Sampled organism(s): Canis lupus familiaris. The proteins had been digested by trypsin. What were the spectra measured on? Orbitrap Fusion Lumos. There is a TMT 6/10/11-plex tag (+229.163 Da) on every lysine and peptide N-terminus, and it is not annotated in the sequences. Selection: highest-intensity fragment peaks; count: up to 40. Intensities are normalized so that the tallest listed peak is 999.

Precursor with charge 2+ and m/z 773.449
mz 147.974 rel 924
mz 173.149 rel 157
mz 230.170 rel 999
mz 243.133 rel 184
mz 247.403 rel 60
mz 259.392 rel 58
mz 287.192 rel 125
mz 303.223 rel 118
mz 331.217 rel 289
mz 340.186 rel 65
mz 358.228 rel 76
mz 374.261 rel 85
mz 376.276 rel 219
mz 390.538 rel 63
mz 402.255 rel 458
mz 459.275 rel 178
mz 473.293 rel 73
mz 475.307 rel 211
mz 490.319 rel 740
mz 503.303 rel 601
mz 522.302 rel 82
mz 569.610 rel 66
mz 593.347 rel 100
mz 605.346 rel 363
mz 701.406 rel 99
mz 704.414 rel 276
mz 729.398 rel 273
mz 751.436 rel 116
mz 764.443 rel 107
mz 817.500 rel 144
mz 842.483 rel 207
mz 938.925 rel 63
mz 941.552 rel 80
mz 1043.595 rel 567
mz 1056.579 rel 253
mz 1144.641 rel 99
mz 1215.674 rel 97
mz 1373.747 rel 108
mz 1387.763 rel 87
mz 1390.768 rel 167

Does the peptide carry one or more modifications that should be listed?
None to report.

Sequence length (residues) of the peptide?
The peptide has 10 residues.

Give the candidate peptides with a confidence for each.
TATPEIVDNK
Confidence: 0.99
Alternative assignments: none

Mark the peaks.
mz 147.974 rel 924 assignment ?
mz 173.149 rel 157 assignment ?
mz 230.170 rel 999 assignment whole tag
mz 243.133 rel 184 assignment int(EI)
mz 247.403 rel 60 assignment ?
mz 259.392 rel 58 assignment ?
mz 287.192 rel 125 assignment ?
mz 303.223 rel 118 assignment a1
mz 331.217 rel 289 assignment b1
mz 340.186 rel 65 assignment int(PEI)
mz 358.228 rel 76 assignment ?
mz 374.261 rel 85 assignment a2
mz 376.276 rel 219 assignment y1
mz 390.538 rel 63 assignment ?
mz 402.255 rel 458 assignment b2
mz 459.275 rel 178 assignment ?
mz 473.293 rel 73 assignment y2-NH3
mz 475.307 rel 211 assignment a3
mz 490.319 rel 740 assignment y2
mz 503.303 rel 601 assignment b3
mz 522.302 rel 82 assignment y7 2+
mz 569.610 rel 66 assignment ?
mz 593.347 rel 100 assignment ?
mz 605.346 rel 363 assignment y3
mz 701.406 rel 99 assignment a5
mz 704.414 rel 276 assignment y4
mz 729.398 rel 273 assignment b5
mz 751.436 rel 116 assignment ?
mz 764.443 rel 107 assignment precursor-H2O 2+
mz 817.500 rel 144 assignment y5
mz 842.483 rel 207 assignment b6
mz 938.925 rel 63 assignment ?
mz 941.552 rel 80 assignment b7
mz 1043.595 rel 567 assignment y7
mz 1056.579 rel 253 assignment b8
mz 1144.641 rel 99 assignment y8
mz 1215.674 rel 97 assignment y9
mz 1373.747 rel 108 assignment ?
mz 1387.763 rel 87 assignment ?
mz 1390.768 rel 167 assignment ?

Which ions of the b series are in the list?
b1, b2, b3, b5, b6, b7 and b8.

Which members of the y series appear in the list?
y1, y2, y3, y4, y5, y7, y8 and y9.

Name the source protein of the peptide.
Filamin B (FLNB, A0A8C0PEU4), residues 1802 to 1811.